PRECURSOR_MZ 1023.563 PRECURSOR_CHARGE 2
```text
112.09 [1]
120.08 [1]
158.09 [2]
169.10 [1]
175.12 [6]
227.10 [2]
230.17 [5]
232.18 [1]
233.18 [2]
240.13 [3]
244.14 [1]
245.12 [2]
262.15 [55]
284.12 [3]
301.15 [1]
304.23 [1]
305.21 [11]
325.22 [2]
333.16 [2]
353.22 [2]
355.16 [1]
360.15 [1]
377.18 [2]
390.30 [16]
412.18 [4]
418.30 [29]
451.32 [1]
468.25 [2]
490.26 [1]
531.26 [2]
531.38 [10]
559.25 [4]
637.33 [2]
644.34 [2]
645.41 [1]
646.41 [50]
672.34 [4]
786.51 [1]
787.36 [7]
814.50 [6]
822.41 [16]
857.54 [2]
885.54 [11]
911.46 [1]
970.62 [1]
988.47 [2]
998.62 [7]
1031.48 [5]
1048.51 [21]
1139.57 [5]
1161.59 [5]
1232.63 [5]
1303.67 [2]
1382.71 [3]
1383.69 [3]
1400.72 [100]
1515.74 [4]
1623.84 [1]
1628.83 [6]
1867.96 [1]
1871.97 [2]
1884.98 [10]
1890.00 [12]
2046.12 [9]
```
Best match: (+304.21)-ILN(+0.98)PAAIPEGQFIDSR (99%)
Modifications: a TMTpro tag on the N-terminus and deamidation on N3
Calculated mass: 2045.1118 Da
Explained intensity: 87%
From protein: Myosin-7 (MYH7, P12883)
Position in protein: 724-739
Organism: Homo sapiens
Identified fragments: immonium R-NH3 112.09; immonium F 120.08; y1-NH3 158.09; internal PA 169.10; y1 175.12; internal PE 227.10; internal PAA 240.13; y2-H2O 244.14; y2-NH3 245.12; y2 262.15; internal N(+0.98)PA 284.12; intact tag 305.21; internal GQF 333.16; internal PAAI 353.22; internal N(+0.98)PAA 355.16; y3-NH3 360.15; y3 377.18; a1 390.30; internal PEGQ 412.18; b1 418.30; y4 490.26; b2 531.38; internal PEGQF 559.25; y5 637.33; b3 646.41; internal PEGQFI 672.34; a5 786.51; b5 814.50; y7 822.41; a6 857.54; b6 885.54; a7 970.62; b7 998.62; y9-NH3 1031.48; y9 1048.51; y10 1161.59; y11 1232.63; y12 1303.67; y13-H2O 1382.71; y13-NH3 1383.69; y13 1400.72; y14 1515.74; y15 1628.83; precursor 2046.12

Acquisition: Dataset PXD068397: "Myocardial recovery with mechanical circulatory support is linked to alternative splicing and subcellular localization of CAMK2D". The origin of the sample is Homo sapiens. Proteolysis was carried out with trypsin. Spectra from Q Exactive HF-X. Where isotope peaks gave a fragment's charge, it was converted to its singly charged m/z.